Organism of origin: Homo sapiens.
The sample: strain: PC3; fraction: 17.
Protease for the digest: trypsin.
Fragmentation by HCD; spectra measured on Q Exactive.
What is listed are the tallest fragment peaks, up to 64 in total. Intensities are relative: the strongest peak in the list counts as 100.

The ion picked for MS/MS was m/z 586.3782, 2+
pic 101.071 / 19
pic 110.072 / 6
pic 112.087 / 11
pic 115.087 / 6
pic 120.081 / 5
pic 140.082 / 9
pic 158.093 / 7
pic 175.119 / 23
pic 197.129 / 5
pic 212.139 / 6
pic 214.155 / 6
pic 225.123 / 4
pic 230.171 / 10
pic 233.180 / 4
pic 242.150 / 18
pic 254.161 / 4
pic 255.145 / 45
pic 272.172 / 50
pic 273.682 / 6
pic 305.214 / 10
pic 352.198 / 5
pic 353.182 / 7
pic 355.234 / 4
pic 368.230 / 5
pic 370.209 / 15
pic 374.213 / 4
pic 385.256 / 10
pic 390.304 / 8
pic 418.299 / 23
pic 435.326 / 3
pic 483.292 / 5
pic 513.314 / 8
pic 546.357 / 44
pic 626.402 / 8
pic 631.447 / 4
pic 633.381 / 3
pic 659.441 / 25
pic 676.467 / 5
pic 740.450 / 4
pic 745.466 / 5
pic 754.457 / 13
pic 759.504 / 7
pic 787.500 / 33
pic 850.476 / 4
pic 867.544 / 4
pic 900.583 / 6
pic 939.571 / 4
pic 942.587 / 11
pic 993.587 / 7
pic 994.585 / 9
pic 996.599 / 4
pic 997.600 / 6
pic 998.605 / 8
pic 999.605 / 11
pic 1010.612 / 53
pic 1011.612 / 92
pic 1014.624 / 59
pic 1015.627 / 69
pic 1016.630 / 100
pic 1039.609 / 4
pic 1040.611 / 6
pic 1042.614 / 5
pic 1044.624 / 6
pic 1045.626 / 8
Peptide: [TMTpro]-LQLQIPR
Assignment confidence: firm
Monoisotopic mass: 1170.7409 Da | Share of listed intensity explained: 40% | Bonds covered: 6 of 6 | Neutral mass: 1170.742 Da | Termini: one end was not made by the enzyme | Order not fixed by the main ion series: none
Matched peaks:
mz,ion
272.172,y2
255.145,y2-NH3
546.357,b2
787.500,b4
659.441,b3
418.299,b1
175.119,y1
101.071,Q immonium
370.209,internal QLQ
754.457,y6
112.087,R-NH3 immonium
385.256,y3
305.214,tag ion
390.304,a1
626.402,y5
513.314,y4
158.093,y1-NH3
759.504,a4
900.583,b5
483.292,internal QLQI
368.230,y3-NH3
355.234,internal LQI
254.161,y2-H2O
631.447,a3